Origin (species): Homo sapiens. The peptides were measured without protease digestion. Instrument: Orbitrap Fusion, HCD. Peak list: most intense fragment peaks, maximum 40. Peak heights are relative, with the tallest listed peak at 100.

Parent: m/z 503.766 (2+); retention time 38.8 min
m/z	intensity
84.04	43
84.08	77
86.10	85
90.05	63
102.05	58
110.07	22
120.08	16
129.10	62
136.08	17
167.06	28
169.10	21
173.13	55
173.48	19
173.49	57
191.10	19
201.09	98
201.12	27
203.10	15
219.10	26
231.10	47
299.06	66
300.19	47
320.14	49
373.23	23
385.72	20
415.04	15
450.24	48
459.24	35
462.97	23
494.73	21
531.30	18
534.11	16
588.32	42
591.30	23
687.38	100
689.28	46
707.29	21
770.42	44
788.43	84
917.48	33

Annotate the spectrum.
y1 = 90.05, y2 = 219.10, y3 = 320.14, b3 = 373.23, b5 = 531.30, b6 = 588.32, b7 = 687.38, b8 = 788.43, b9 = 917.48, b9++ = 459.24, y2-H2O = 201.09, b8-H2O = 770.42, b8-H2O++ = 385.72, b9-H2O++ = 450.24, LS-CO internal = 173.13, LS internal = 201.12, TE-CO internal = 203.10, TE internal = 231.10, E-H2O immonium = 84.04, K-NH3 immonium = 84.08, L/I immonium = 86.10, E immonium = 102.05

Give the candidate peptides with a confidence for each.
KMLSAGVTEA (prob. 0.99)

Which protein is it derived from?
Rap1 GTPase-GDP dissociation stimulator 1 (RAP1GDS1, P52306), residues 397 to 406.

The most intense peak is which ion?
What appears at m/z 687.38 is b7, namely the first 7 residues (KMLSAGV), charge 1+.

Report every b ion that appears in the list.
b3, b5, b6, b7, b8 and b9.